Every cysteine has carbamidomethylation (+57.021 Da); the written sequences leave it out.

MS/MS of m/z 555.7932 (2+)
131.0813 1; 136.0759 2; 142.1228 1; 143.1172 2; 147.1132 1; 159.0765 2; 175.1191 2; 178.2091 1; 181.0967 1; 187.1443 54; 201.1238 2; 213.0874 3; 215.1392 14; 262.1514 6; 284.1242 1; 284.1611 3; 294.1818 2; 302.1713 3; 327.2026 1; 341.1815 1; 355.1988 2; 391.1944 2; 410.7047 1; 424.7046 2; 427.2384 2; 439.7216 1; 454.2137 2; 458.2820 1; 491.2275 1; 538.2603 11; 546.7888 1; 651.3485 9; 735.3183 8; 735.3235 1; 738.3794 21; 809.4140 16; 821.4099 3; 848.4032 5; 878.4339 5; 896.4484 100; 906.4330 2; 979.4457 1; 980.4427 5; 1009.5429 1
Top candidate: TLSASLFESR (very high, 99%)
Modifications: none; Formula: C48H79N13O17; Monoisotopic mass: 1109.5717 Da; Precursor mass error: +0.1 ppm; Share of listed intensity explained: 83%; From protein: tRNA pseudouridine(55) synthase (LOC113496026, A0A7E5VRW1); Species: Trichoplusia ni; Precursor neutral mass: 1109.572 Da; Residues whose order the peaks leave open: T1-L2
Peaks accounted for:
131.08 internal SA-CO
159.08 internal SA
175.12 y1
187.14 a2
201.12 internal LS
215.14 b2
262.15 y2
284.16 b3-H2O
302.17 b3
355.20 b4-H2O
391.19 y3
439.72 y8-H2O^2
538.26 y4
546.79 precursor-H2O^2
651.35 y5
738.38 y6
809.41 y7
878.43 y8-H2O
896.45 y8

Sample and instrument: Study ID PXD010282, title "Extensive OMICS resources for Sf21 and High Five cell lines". Species in the dataset: Spodoptera frugiperda and Trichoplusia ni. Recorded for this sample: strain: High Five; material: cells; extract: tryptic peptides, high pH reversed-phase prefractionated; method: MaxQuant Andromeda peak list, HCD FTMS. Proteolysis: trypsin. Multiply charged fragments may be listed at their singly charged m/z, since the data were charge-deconvoluted.